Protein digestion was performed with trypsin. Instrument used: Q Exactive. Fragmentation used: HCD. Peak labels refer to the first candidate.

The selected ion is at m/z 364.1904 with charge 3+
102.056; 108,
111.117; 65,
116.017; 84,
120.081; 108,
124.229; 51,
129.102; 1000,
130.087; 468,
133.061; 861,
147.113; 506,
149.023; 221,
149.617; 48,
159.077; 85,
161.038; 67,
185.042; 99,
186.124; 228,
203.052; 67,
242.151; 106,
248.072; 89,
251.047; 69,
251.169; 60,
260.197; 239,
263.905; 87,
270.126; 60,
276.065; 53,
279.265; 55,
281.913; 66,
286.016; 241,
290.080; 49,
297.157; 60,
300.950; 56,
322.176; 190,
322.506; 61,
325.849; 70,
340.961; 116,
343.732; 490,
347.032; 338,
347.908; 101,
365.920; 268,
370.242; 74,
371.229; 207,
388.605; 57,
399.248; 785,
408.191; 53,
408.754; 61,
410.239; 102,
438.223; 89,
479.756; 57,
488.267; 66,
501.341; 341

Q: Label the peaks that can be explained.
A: 147.113 = y1, 260.197 = y2, 501.341 = y4, 343.732 = y6 2+, 488.267 = y8 2+, 325.849 = y8 3+, 276.065 = b2, 129.102 = y1-H2O, 130.087 = y1-NH3, 370.242 = y3-H2O, 371.229 = y3-NH3, 399.248 = y7-H2O 2+, 479.756 = y8-NH3 2+, 248.072 = a2, 102.056 = Imm-E

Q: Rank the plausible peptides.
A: DC(+57.02)EGKLQLK (confident, 99%)